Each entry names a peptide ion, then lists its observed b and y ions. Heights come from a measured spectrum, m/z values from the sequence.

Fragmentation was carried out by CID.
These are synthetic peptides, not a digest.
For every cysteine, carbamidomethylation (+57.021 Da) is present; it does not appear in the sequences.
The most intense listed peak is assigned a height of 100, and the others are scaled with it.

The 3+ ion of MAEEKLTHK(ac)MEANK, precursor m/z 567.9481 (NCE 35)
* pic 785.898 / 100.0 (y13²⁺)
* pic 750.380 / 74.0 (y12²⁺)
* pic 685.858 / 40.0 (y11²⁺)
* pic 555.784 / 25.0 (b9²⁺)
* pic 778.366 / 23.0 (b13²⁺)
* pic 762.381 / 17.0 (y6)
* pic 592.276 / 15.0 (y5)
* pic 621.337 / 14.0 (y10²⁺)
* pic 332.127 / 12.0 (b3)
* pic 450.224 / 10.0 (y7²⁺)
* pic 500.748 / 10.0 (y8²⁺)
* pic 557.290 / 10.0 (y9²⁺)
* pic 461.170 / 9.0 (b4)
* pic 203.085 / 7.0 (b2)
* pic 721.344 / 6.0 (b12²⁺)
* pic 470.731 / 5.0 (b8²⁺)
* pic 381.694 / 4.0 (y6²⁺)
* pic 803.397 / 4.0 (b7)
* pic 702.349 / 3.0 (b6)
* pic 940.456 / 3.0 (b8)
* pic 261.156 / 2.0 (y2)
* pic 589.265 / 2.0 (b5)
* pic 899.440 / 2.0 (y7)
* pic 1000.488 / 2.0 (y8)
* pic 1110.561 / 2.0 (b9)
* pic 1113.572 / 1.0 (y9)

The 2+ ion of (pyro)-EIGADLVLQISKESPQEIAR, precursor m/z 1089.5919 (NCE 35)
* pic 1144.596 / 100.0 (y10)
* pic 855.991 / 67.0 (y15²⁺)
* pic 800.426 / 61.0 (y7)
* pic 468.209 / 57.0 (b5)
* pic 1257.680 / 51.0 (y11)
* pic 581.293 / 48.0 (b6)
* pic 680.361 / 46.0 (b7)
* pic 1498.822 / 44.0 (y13)
* pic 929.469 / 43.0 (y8)
* pic 1385.738 / 39.0 (y12)
* pic 1057.564 / 34.0 (y9)
* pic 713.394 / 30.0 (y6)
* pic 749.915 / 17.0 (y13²⁺)
* pic 1034.588 / 16.0 (b10)
* pic 1378.758 / 15.0 (b13)
* pic 793.445 / 11.0 (b8)
* pic 799.449 / 10.0 (y14²⁺)
* pic 977.534 / 8.0 (y18²⁺)
* pic 1465.790 / 8.0 (b14)
* pic 1597.891 / 8.0 (y14)
* pic 913.505 / 6.0 (y16²⁺)
* pic 353.182 / 5.0 (b4)
* pic 359.240 / 3.0 (y3)
* pic 693.373 / 3.0 (y12²⁺)
* pic 781.925 / 3.0 (b15²⁺)
* pic 921.504 / 3.0 (b9)
* pic 488.283 / 2.0 (y4)
* pic 616.341 / 2.0 (y5)
* pic 629.344 / 2.0 (y11²⁺)
* pic 949.023 / 2.0 (y17²⁺)
* pic 1121.620 / 2.0 (b11)
* pic 1819.944 / 2.0 (b17)
* pic 967.017 / 1.0 (b18²⁺)
* pic 1002.536 / 1.0 (b19²⁺)
* pic 1034.076 / 1.0 (y19²⁺)
* pic 1933.028 / 1.0 (b18)

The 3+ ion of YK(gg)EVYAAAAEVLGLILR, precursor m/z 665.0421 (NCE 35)
* pic 571.393 / 100.0 (y5)
* pic 655.325 / 92.0 (b11²⁺)
* pic 598.872 / 57.0 (y12²⁺)
* pic 711.867 / 47.0 (b12²⁺)
* pic 853.462 / 38.0 (b15²⁺)
* pic 910.004 / 30.0 (b16²⁺)
* pic 514.371 / 27.0 (y4)
* pic 684.477 / 27.0 (y6)
* pic 401.287 / 22.0 (y3)
* pic 505.751 / 21.0 (b8²⁺)
* pic 605.791 / 20.0 (b10²⁺)
* pic 797.383 / 20.0 (b5)
* pic 634.320 / 16.0 (b4)
* pic 740.378 / 16.0 (b13²⁺)
* pic 288.203 / 14.0 (y2)
* pic 535.251 / 13.0 (b3)
* pic 541.269 / 13.0 (b9²⁺)
* pic 783.545 / 11.0 (y7)
* pic 563.353 / 10.0 (y11²⁺)
* pic 939.457 / 10.0 (b7)
* pic 406.208 / 8.0 (b2)
* pic 434.714 / 8.0 (b6²⁺)
* pic 912.588 / 8.0 (y8)
* pic 527.835 / 7.0 (y10²⁺)
* pic 268.129 / 6.0 (b3²⁺)
* pic 492.316 / 6.0 (y9²⁺)
* pic 342.742 / 5.0 (y6²⁺)
* pic 392.276 / 5.0 (y7²⁺)
* pic 399.195 / 5.0 (b5²⁺)
* pic 456.797 / 5.0 (y8²⁺)
* pic 470.232 / 5.0 (b7²⁺)
* pic 201.147 / 4.0 (y3²⁺)
* pic 983.625 / 4.0 (y9)
* pic 1010.494 / 4.0 (b8)
* pic 317.663 / 3.0 (b4²⁺)
* pic 680.403 / 3.0 (y13²⁺)
* pic 868.420 / 3.0 (b6)
* pic 257.689 / 2.0 (y4²⁺)
* pic 729.938 / 2.0 (y14²⁺)
* pic 794.459 / 2.0 (y15²⁺)
* pic 1210.574 / 2.0 (b10)
* pic 286.200 / 1.0 (y5²⁺)
* pic 1054.662 / 1.0 (y10)
* pic 1081.531 / 1.0 (b9)

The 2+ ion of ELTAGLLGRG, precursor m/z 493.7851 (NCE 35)
* pic 402.246 / 100.0 (y4)
* pic 289.162 / 78.0 (y3)
* pic 572.352 / 56.0 (y6)
* pic 456.269 / 37.0 (b9²⁺)
* pic 744.436 / 29.0 (y8)
* pic 643.389 / 20.0 (y7)
* pic 515.330 / 14.0 (y5)
* pic 698.408 / 14.0 (b7)
* pic 372.722 / 12.0 (y8²⁺)
* pic 243.134 / 8.0 (b2)
* pic 585.324 / 8.0 (b6)
* pic 232.140 / 5.0 (y2)
* pic 344.182 / 5.0 (b3)
* pic 415.219 / 5.0 (b4)
* pic 472.240 / 4.0 (b5)
* pic 755.430 / 2.0 (b8)
* pic 429.264 / 1.0 (y9²⁺)

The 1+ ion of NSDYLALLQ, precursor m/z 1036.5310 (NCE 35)
* pic 890.462 / 100.0 (b8)
* pic 777.378 / 36.0 (b7)
* pic 664.294 / 15.0 (b6)
* pic 444.282 / 3.0 (y4)
* pic 557.366 / 3.0 (y5)
* pic 720.429 / 2.0 (y6)